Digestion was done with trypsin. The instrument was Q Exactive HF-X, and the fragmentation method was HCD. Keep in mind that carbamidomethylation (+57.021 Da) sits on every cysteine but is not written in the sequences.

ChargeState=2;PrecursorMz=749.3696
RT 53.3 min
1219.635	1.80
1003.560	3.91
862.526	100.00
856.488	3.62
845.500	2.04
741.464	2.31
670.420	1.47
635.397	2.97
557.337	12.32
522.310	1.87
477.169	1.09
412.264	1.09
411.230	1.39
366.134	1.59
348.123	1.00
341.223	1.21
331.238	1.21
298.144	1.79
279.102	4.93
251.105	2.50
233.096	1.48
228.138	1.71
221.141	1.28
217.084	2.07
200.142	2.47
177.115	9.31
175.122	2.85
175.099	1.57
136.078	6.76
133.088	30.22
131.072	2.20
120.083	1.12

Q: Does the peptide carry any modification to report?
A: No modifications to list.

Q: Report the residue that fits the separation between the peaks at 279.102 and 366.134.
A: Delta = 87.032; match: serine (S) (residue mass 87.032).

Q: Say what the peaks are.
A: [(331.24, "y3 +ALK"), (557.34, "y5 +PE"), (670.42, "y6 +I"), (741.46, "y7 +A"), (856.49, "y8 +D"), (1003.56, "y9 +F"), (1219.64, "y11 +SE"), (279.10, "b2 +YD"), (366.13, "b3 +S"), (348.12, "b3-H2O"), (477.17, "b4-H2O"), (251.11, "a2"), (298.14, "int(PEA)"), (411.23, "int(AIPE)"), (120.08, "Imm-F"), (136.08, "Imm-Y")]

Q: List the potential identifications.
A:
1. YDSEFDAIPEALK, probability 99%

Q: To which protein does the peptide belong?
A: Cytoplasmic protein (CKN69_04720, A0A7Z8CZS0, Carnobacterium divergens), residues 21 to 33.

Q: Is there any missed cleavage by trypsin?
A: Count: 0.

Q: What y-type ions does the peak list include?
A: y3, y5, y6, y7, y8, y9 and y11.